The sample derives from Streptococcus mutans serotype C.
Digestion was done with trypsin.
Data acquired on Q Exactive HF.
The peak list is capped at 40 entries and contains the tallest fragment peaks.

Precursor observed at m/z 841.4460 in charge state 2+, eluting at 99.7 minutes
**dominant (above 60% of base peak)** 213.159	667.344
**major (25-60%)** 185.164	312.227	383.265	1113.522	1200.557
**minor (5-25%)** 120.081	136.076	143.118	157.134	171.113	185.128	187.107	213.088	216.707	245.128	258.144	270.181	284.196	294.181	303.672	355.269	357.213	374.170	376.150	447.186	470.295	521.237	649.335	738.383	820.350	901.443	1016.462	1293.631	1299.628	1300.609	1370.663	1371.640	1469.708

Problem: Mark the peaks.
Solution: [(120.081, "Imm-F"), (136.076, "Imm-Y"), (143.118, "int VA-CO"), (171.113, "int VA"), (185.164, "a2"), (187.107, "int VS"), (213.088, "int PD"), (213.159, "b2"), (245.128, "int PF"), (258.144, "int AVS"), (270.181, "int VVA"), (294.181, "y2"), (312.227, "b3"), (355.269, "a4"), (357.213, "int VAVS"), (374.170, "int PFE"), (376.150, "int PDY"), (383.265, "b4"), (447.186, "int PDYA"), (521.237, "int PFEF"), (649.335, "y5-H2O"), (667.344, "y5"), (738.383, "y6"), (901.443, "y7"), (1016.462, "y8"), (1113.522, "y9"), (1200.557, "y10"), (1299.628, "y11"), (1370.663, "y12")]

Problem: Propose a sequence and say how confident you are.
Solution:
1. LVVAVSPDYAPFEFK, 0.99

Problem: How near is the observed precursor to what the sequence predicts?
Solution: The calculated m/z comes out at 841.4454, for an error of +0.7 ppm.

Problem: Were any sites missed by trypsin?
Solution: Zero missed sites.

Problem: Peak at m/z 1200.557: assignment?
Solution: At m/z 1200.557 the ion is y10, which denotes the last 10 residues (SPDYAPFEFK), charge 1+.

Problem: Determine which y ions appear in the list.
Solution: y2, y5, y6, y7, y8, y9, y10, y11 and y12.